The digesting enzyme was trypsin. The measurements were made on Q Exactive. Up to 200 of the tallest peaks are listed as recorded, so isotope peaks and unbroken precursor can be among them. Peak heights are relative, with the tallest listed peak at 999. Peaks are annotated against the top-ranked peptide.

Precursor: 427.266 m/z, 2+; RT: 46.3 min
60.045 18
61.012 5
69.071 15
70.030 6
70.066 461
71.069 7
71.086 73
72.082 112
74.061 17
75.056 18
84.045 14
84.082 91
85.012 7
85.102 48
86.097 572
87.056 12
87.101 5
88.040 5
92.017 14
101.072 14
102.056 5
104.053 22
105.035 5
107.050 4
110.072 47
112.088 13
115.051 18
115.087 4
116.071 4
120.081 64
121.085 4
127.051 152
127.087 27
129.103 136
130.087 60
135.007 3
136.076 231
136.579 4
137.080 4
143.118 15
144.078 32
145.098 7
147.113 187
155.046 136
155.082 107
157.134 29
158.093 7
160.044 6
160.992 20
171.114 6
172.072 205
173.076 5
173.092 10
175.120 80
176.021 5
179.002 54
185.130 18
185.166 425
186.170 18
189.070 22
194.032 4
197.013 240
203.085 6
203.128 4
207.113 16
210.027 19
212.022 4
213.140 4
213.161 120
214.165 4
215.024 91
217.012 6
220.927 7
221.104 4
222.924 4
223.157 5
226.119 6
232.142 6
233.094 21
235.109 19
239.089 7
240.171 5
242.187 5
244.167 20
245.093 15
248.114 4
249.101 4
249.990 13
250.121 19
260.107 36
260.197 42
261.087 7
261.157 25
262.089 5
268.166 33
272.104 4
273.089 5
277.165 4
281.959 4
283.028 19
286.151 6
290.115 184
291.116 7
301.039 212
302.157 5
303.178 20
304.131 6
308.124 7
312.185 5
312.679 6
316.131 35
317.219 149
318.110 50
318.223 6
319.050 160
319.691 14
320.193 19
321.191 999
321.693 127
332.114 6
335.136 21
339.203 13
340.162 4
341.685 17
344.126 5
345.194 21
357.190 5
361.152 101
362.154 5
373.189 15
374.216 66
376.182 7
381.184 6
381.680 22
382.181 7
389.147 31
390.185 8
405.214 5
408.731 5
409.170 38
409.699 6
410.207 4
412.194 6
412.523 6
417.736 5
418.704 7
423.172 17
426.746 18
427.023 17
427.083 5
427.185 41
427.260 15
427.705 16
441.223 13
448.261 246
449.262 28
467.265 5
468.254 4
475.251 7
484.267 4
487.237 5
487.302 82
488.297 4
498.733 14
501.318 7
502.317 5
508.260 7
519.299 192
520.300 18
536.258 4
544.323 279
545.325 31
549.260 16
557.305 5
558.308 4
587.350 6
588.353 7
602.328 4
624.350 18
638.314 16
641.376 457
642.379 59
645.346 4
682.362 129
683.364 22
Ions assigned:
70.066 immonium P
71.069 immonium P iso1
72.082 immonium V
84.045 immonium Q-NH3
86.097 immonium L/I
87.101 immonium L/I iso1
101.072 immonium Q
112.088 immonium R-NH3
127.087 int(PG-CO)
143.118 int(GL-CO)
155.082 int(PG)
157.134 int(LA-CO)
158.093 y1-NH3+
171.114 int(GL)
175.120 y1+
185.130 int(LA)
185.166 a2+
186.170 a2+ iso1
213.161 b2+
214.165 b2+ iso1
268.166 int(PGL)
286.151 y2-NH3+
303.178 y2+
312.679 y6-NH3++
321.191 y6++
321.693 y6++ iso1
339.203 int(PGLA)
357.190 y3-NH3+
374.216 y3+
467.265 int(PGLAQ)
487.302 y4+
544.323 y5+
545.325 y5+ iso1
624.350 y6-NH3+
641.376 y6+
642.379 y6+ iso1
Peptide: IVPGLAQR
Chance of being right: 99%
Modifications: none; Elemental formula: C38H68N12O10; Backbone bonds with an ion: 6 of 7
Apparently also in the isolation window: GNYAMGIK [z=2] - y1+ 147.113, b2+ 172.072, y2+ 260.197, y3+ 317.219, b3+ 335.136, y4+ 448.261, y5+ 519.299, y6+ 682.362